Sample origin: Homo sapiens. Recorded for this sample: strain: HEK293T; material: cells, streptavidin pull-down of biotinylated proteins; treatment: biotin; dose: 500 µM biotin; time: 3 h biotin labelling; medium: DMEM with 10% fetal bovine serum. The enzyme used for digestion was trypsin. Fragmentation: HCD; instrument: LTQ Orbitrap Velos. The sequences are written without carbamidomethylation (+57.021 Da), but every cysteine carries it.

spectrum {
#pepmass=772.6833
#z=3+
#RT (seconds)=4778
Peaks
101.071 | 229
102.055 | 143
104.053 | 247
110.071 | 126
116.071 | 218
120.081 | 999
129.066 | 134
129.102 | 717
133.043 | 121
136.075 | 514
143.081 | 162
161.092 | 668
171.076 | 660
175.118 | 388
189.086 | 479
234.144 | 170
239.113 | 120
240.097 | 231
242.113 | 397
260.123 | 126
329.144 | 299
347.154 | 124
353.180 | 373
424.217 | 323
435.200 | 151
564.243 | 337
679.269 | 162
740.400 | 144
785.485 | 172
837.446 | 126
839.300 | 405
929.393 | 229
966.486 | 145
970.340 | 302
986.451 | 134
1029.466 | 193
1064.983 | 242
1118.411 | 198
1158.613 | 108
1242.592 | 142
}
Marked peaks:
m/z 175.12: y1 +R
m/z 435.20: y3 +ME
m/z 564.24: y4 +E
m/z 679.27: y5 +D
m/z 839.30: y6 +C
m/z 970.34: y7 +M
m/z 189.09: b2 +TS
m/z 260.12: b3 +A
m/z 347.15: b4 +S
m/z 171.08: b2-H2O
m/z 242.11: b3-H2O
m/z 329.14: b4-H2O
m/z 161.09: a2
m/z 101.07: internal GA-CO
m/z 129.07: internal GA
m/z 102.06: Imm-E
m/z 104.05: Imm-M
m/z 120.08: Imm-F
m/z 133.04: Imm-C(cam)
Best candidate: TSASIILRGANDFMCDEMER (prob. 90%)
PTMs: only the fixed ones | Formula: C94H154N28O34S3 | Calculated monoisotopic mass: 2315.0344 Da | Bond coverage: 9 of 19 | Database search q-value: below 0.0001 | From protein: T-complex protein 1 subunit alpha (TCP1, P17987) | Residues: 371-390 | Protein's organism: Homo sapiens